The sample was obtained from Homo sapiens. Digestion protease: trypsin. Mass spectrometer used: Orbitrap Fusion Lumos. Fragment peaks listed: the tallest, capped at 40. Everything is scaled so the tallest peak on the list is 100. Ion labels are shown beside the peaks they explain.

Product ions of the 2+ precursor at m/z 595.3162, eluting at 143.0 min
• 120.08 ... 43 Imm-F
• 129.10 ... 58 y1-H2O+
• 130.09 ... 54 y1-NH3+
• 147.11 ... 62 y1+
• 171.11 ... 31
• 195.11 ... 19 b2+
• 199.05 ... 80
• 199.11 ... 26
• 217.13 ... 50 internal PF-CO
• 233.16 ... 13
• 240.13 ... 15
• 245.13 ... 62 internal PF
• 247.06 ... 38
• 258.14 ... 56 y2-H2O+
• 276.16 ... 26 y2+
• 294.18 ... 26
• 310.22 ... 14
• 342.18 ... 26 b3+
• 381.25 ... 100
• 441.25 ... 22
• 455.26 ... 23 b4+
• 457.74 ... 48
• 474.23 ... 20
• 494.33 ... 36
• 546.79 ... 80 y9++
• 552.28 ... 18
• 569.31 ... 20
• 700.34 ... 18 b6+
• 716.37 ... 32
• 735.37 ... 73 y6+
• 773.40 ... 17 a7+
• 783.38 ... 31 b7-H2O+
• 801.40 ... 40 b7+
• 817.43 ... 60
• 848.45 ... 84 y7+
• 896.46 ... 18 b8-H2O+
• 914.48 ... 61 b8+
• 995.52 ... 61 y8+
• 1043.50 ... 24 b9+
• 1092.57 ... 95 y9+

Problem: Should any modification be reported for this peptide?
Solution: Negative.

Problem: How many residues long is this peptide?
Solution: Residue count: 10.

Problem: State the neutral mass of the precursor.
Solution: 1188.618 Da, where the mass equals 2 times (m/z − 1.00728).

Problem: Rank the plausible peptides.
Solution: PPFIMNTLEK (very strong, 99%)

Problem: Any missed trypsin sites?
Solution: There are none.

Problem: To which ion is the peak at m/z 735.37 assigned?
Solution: The ion observed at m/z 735.37 is y6+. It represents the last 6 residues (MNTLEK), charge 1+.

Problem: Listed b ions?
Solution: b2, b3, b4, b6, b7, b8 and b9.